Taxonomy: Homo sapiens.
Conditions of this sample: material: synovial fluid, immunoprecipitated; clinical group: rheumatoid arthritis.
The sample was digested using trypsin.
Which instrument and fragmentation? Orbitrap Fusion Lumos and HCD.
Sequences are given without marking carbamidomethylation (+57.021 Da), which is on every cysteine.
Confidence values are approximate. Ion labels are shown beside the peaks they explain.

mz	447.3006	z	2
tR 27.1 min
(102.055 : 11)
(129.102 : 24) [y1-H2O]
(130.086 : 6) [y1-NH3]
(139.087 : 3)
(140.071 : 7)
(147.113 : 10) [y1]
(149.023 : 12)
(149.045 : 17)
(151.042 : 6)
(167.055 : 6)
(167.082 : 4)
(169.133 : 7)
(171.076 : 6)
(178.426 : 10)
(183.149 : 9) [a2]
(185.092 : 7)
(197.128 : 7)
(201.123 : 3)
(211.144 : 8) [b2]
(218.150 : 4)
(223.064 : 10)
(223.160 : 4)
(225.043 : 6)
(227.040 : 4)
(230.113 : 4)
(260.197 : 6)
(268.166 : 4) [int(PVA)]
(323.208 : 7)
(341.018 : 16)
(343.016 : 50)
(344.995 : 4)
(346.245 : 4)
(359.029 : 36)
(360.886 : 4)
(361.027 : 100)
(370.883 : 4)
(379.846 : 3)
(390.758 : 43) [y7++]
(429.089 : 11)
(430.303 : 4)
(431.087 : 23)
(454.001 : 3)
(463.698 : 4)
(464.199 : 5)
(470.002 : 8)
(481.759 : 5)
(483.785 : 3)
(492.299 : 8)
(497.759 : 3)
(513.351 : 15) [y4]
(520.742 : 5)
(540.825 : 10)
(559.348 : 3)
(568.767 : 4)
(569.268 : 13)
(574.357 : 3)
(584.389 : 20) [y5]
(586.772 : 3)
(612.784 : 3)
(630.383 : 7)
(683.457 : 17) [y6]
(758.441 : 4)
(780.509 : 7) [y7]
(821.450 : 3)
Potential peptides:
#1 LPVAPLRK (confident, 99%)
Modifications: none
Calculated mass: 892.5858 Da
Error: +0.9 ppm
Organism: Homo sapiens
Observed mass: 892.587 Da
Order not fixed by the main ion series: P5-R7